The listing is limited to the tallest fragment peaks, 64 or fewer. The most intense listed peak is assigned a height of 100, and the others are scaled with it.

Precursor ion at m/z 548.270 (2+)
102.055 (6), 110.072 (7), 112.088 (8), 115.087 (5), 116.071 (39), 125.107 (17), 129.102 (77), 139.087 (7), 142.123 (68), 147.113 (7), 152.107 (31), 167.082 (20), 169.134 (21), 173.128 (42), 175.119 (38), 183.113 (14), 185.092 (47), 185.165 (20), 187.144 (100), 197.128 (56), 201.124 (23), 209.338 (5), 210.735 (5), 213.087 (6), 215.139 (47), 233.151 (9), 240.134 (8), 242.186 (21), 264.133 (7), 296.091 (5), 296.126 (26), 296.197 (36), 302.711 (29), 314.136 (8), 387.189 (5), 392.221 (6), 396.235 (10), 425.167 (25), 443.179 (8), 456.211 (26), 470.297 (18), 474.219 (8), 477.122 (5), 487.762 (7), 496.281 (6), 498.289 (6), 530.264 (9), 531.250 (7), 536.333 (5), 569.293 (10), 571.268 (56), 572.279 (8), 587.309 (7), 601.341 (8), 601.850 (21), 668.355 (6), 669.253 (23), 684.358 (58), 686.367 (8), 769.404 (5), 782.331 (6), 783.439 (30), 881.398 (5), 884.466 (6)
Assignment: LTVIKEES[+79.9663]P
Est. probability: 99%
PTMs: phosphorylation on S8 | Molecular formula: C45H79N10O19P | Calculated monoisotopic mass: 1094.5261 Da | From protein: Retrovirus-related Pol polyprotein from transposon TNT 1-94-like beta-barrel domain-containing protein (NCU02345, Q7S410) | Measured neutral mass: 1094.525 Da
Peak labels: a2 at 187.14, y6-H3PO4 at 684.36, b2-H2O at 197.13, y5-H3PO4 at 571.27, b2 at 215.14, y2-H3PO4 at 185.09, TV-CO internal at 173.13, y1 at 116.07, b3-H2O at 296.20, y7-H3PO4 at 783.44, TV internal at 201.12, y5 at 669.25, IK internal at 242.19, VIKE internal at 470.30, TV-H2O internal at 183.11, y4-H3PO4 at 443.18, y3-H3PO4 at 314.14, y6 at 782.33, y8-H3PO4 at 884.47, y7-H3PO4++ at 392.22, imm E at 102.06, KEE internal at 387.19, y7 at 881.40

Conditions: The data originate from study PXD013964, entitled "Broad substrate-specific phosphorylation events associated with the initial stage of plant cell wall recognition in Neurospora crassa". The analysed material came from Neurospora crassa. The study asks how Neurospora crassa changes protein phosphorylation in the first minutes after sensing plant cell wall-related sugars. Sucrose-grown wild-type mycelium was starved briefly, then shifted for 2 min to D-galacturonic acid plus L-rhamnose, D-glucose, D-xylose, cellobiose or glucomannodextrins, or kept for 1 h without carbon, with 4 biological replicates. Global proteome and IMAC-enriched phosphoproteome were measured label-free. Protein digestion was performed with trypsin. Measurements were performed with Q Exactive as the instrument.